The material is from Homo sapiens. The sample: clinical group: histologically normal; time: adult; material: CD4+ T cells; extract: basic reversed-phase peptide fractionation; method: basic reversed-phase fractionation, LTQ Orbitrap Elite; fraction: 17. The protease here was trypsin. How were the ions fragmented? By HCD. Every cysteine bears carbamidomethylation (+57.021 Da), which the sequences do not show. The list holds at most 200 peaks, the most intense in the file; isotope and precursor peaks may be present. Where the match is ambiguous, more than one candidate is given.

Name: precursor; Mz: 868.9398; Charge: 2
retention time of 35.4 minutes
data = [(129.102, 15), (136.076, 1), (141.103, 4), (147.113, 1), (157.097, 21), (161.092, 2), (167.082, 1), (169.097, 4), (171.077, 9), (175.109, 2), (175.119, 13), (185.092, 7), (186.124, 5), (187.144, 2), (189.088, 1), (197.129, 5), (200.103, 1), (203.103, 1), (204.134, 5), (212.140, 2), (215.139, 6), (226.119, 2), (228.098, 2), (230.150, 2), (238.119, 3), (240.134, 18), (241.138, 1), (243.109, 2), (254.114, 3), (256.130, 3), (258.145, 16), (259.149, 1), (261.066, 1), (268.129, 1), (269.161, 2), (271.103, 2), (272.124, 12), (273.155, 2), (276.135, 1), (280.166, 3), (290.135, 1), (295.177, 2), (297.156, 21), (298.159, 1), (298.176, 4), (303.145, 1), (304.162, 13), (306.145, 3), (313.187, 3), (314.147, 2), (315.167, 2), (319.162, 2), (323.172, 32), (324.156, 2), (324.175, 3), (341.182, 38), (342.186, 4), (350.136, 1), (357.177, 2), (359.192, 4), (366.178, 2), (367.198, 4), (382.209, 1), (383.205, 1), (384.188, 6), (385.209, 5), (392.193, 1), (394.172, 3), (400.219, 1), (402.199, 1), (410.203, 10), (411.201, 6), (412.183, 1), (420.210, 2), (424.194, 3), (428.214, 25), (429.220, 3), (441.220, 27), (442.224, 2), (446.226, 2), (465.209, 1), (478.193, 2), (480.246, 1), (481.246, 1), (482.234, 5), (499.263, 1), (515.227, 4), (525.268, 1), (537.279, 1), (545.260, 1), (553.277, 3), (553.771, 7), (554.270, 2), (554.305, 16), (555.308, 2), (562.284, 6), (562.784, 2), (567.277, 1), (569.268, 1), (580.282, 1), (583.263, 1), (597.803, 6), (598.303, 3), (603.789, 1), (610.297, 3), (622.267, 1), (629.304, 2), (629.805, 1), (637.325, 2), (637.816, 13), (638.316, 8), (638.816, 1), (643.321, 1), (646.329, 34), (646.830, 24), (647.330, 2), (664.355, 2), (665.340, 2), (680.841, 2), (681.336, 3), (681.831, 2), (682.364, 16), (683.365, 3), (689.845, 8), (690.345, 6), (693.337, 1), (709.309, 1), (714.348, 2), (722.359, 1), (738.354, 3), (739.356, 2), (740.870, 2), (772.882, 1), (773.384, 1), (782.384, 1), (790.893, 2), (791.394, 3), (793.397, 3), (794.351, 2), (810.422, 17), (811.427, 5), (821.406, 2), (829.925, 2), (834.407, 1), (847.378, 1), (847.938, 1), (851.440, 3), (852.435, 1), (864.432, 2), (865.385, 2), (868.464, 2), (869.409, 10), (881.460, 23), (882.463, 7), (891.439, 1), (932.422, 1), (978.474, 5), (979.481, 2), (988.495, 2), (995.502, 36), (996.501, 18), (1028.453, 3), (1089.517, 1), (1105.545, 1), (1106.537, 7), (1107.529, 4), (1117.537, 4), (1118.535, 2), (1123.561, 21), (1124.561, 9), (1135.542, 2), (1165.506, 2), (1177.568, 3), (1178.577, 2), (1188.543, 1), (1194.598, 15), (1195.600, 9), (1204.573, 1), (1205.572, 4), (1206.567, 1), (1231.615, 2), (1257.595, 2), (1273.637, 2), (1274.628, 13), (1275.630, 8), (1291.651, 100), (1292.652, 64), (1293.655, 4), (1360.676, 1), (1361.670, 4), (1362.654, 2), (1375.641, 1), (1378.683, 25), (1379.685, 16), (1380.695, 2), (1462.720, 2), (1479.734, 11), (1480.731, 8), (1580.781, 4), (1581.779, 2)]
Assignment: [Carbamyl]-LTTSPAQNAQQLHER
ID confidence: very strong, 99%
Also possible: n/a
Modified residues: carbamylation on the N-terminus | Precursor mass error: +2.8 ppm | Intensity explained: 79% | Protein match: Engulfment and cell motility protein 1 (ELMO1, Q92556) | Residues: 77-91 | Observed mass: 1735.865 Da
Marked peaks:
1291.651  y11
1292.652  y11 iso1
341.182  b3-H2O
995.502  y8
646.329  y11++
441.220  y3
1378.683  y12
428.214  b4-H2O
646.830  y11++ iso1
881.460  y7
1123.561  y9
157.097  b1
297.156  internal-PAQ
240.134  b2-H2O
996.501  y8 iso1
810.422  y6
1379.685  y12 iso1
682.364  y5
258.145  b2
554.305  y4
1194.598  y10
129.102  a1
637.816  y11-NH3++
1274.628  y11-NH3
175.119  y1
304.162  y2
272.124  internal-TTS-H2O
1479.734  y13
1124.561  y9 iso1
1195.600  y10 iso1
171.077  internal-TS-H2O
689.845  y12++
1275.630  y11-NH3 iso1
1480.731  y13 iso1
638.316  y11-NH3++ iso1
882.463  y7 iso1
185.092  internal-SP
1106.537  y9-NH3
553.771  y9-NH3++
690.345  y12++ iso1
411.201  internal-PAQN
562.284  y9++
384.188  internal-SPAQ
597.803  y10++
482.234  internal-PAQNA
978.474  y8-NH3
811.427  y6 iso1
169.097  internal-PA
1293.655  y11 iso2
359.192  b3
141.103  internal-PA-CO
342.186  b3-H2O iso1
1580.781  y14
683.365  y5 iso1
256.130  internal-SPA
424.194  y3-NH3
793.397  y6-NH3
791.394  y14++ iso1
610.297  internal-PAQNAQ
1177.568  y10-NH3
598.303  y10++ iso1
553.277  y9-H2O++
429.220  b4-H2O iso1
681.336  y12-NH3++
238.119  internal-SPA-H2O
647.330  y11++ iso2
1273.637  y11-H2O
442.224  y3 iso1
979.481  y8-NH3 iso1
314.147  internal-AQN
175.109  internal-TT-CO
665.340  y5-NH3
554.270  y9-NH3++ iso1
230.150  a2
680.841  y12-H2O++
562.784  y9++ iso1
790.893  y14++
864.432  y7-NH3
555.308  y4 iso1
243.109  internal-QN
446.226  b4
161.092  internal-TS-CO
357.177  internal-TSPA
1581.779  y14 iso1
664.355  y5-H2O
1178.577  y10-NH3 iso1
1380.695  y12 iso2
637.325  y11-H2O++
772.882  b14-H2O++
773.384  b14-H2O++ iso1
782.384  y14-NH3++
241.138  b2-H2O iso1
203.103  internal-TT
537.279  y4-NH3
525.268  b5-H2O
259.149  b2 iso1
200.103  internal-AQ
1360.676  y12-H2O
167.082  internal-SP-H2O
1105.545  y9-H2O
638.816  y11-NH3++ iso2
189.088  internal-TS
298.159  internal-PAQ iso1
290.135  internal-TTS